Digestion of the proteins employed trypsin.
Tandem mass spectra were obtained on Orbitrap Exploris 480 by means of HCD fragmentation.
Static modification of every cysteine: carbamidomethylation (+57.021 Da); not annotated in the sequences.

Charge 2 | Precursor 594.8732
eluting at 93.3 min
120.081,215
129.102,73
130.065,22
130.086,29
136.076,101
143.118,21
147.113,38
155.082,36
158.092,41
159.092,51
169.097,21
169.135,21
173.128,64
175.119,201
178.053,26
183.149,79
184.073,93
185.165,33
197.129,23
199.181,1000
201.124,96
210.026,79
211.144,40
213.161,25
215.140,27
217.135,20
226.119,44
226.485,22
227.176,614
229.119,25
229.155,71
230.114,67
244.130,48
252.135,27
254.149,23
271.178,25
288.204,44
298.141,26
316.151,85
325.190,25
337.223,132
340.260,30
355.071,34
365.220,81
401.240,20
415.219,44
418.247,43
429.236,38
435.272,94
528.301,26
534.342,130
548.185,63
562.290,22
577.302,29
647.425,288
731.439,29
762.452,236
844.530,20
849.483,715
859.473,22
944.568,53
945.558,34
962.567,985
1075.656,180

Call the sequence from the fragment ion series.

Precursor neutral mass is 1187.732 Da (m/z 594.8732, charge state 2+).

Beginning at water plus a proton (19.018), read the y ions from the C-terminus:
y1 175.119: +156.101 = R
y2 288.204: +113.085 = L/I
y3 435.272: +147.068 = F
y4 534.342: +99.070 = V
y5 647.425: +113.083 = L/I
y6 762.452: +115.027 = D
y7 849.483: +87.031 = S
y8 962.567: +113.084 = L/I
y9 1075.656: +113.089 = L/I
The gap from the last y ion to the whole peptide (MH+) is 113.08, which corresponds to L/I

b series, read from the N-terminus, beginning at a proton (1.007):
b2 227.176: +226.169 = perhaps L/I + L/I
b3 340.260: +113.084 = L/I

So the match is ILLSDIVFLR, and its mass works out to 1187.728 Da. The mass differences alone cannot distinguish L from I.

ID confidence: secure
Fragment ions:
175.119  y1
288.204  y2
435.272  y3
534.342  y4
647.425  y5
762.452  y6
849.483  y7
962.567  y8
1075.656  y9
227.176  b2
340.260  b3
158.092  y1-NH3
271.178  y2-NH3
418.247  y3-NH3
199.181  a2
173.128  internal-LS-CO
185.165  internal-IV-CO
201.124  internal-LS
213.161  internal-IV
229.119  internal-DI
298.141  internal-LSD-H2O
316.151  internal-LSD
415.219  internal-SDIV
429.236  internal-LLSD
120.081  F immonium